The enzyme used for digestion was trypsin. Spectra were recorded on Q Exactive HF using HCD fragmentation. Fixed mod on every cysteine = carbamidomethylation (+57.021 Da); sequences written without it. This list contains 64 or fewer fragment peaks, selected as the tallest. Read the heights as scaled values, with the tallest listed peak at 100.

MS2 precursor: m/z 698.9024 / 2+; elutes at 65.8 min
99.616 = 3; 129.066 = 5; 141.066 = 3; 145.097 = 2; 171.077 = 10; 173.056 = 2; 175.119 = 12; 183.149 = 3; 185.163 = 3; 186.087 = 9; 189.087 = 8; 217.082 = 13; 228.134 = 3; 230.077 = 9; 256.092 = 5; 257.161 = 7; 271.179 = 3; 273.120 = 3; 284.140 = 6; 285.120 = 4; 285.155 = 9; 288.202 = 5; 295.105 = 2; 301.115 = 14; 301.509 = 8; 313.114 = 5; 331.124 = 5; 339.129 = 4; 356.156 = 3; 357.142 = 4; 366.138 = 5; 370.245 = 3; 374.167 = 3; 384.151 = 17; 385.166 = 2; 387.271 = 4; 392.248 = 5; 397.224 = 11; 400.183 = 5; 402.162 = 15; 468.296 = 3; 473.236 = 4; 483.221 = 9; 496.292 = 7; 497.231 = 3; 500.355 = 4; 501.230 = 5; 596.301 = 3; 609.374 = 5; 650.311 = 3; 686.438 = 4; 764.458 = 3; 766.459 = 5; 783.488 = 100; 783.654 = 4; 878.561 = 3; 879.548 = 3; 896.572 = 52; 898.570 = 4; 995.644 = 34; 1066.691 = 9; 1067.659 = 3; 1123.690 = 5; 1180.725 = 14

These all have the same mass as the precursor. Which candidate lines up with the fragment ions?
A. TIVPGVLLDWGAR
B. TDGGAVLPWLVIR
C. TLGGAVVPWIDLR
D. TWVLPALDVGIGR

B fits best. Compare the matched b and y ions: 1 for A, 16 for B, 2 for C and 1 for D.

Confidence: firm, 99%
Peak labels: 129.066 internal GA | 173.056 internal DG | 175.119 y1 | 186.087 internal GGA | 189.087 a2 | 217.082 b2 | 228.134 internal GAV | 230.077 internal DGG | 256.092 b3-H2O | 271.179 y2-NH3 | 284.140 internal PW | 285.155 internal GGAV | 288.202 y2 | 301.115 internal DGGA | 313.114 b4-H2O | 331.124 b4 | 370.245 y3-NH3 | 374.167 a5 | 384.151 b5-H2O | 387.271 y3 | 392.248 y6++ | 397.224 internal LPW | 402.162 b5 | 473.236 a6 | 483.221 b6-H2O | 496.292 internal VLPW | 500.355 y4 | 501.230 b6 | 596.301 b7-H2O | 609.374 internal PWLVI | 686.438 y5 | 766.459 y6-NH3 | 783.488 y6 | 879.548 y7-NH3 | 896.572 y7 | 995.644 y8 | 1066.691 y9 | 1123.690 y10 | 1180.725 y11